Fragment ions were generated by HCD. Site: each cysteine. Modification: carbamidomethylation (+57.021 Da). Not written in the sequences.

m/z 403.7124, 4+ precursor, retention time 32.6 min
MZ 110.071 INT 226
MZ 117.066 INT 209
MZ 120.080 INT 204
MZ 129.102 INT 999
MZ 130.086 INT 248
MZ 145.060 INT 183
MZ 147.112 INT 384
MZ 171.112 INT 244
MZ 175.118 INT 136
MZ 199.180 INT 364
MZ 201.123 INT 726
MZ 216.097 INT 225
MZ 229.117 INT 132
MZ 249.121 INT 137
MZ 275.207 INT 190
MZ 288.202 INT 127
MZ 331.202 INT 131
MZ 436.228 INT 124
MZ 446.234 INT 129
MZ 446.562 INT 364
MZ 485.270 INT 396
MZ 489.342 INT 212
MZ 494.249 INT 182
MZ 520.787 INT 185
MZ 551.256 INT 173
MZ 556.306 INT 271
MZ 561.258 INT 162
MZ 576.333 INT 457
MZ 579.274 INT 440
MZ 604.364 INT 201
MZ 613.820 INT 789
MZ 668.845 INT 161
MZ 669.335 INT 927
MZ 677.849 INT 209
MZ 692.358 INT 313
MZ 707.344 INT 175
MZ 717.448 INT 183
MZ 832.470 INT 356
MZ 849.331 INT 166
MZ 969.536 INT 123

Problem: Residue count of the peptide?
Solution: It has 15 residues.

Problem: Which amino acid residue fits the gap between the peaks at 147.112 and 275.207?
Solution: They sit 128.095 apart, and that matches lysine (K) (residue mass 128.095).

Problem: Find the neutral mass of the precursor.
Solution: 1610.820 Da, where the mass equals 4 times (m/z − 1.00728).

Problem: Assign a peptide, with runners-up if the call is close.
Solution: LGSQDAAHDLDTLKK
Est. probability: 0.99

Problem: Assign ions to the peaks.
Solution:
110.071  Imm-H
117.066  GS-CO internal
129.102  y1-H2O+
130.086  y1-NH3+
145.060  GS internal
147.112  y1+
171.112  b2+
201.123  DL-CO internal
216.097  SQ internal
229.117  DL internal
275.207  y2+
485.270  y8++
489.342  y4+
520.787  y9++
556.306  y10++
604.364  y5+
613.820  y11++
668.845  y12-H2O++
669.335  y12-NH3++
677.849  y12++
717.448  y6+
832.470  y7+
969.536  y8+

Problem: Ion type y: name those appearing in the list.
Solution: y1, y2, y4, y5, y6, y7, y8, y9, y10, y11 and y12.

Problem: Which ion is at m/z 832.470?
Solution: The signal at m/z 832.470 corresponds to y7+, namely the last 7 residues (DLDTLKK), charge 1+.

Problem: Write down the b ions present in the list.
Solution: b2.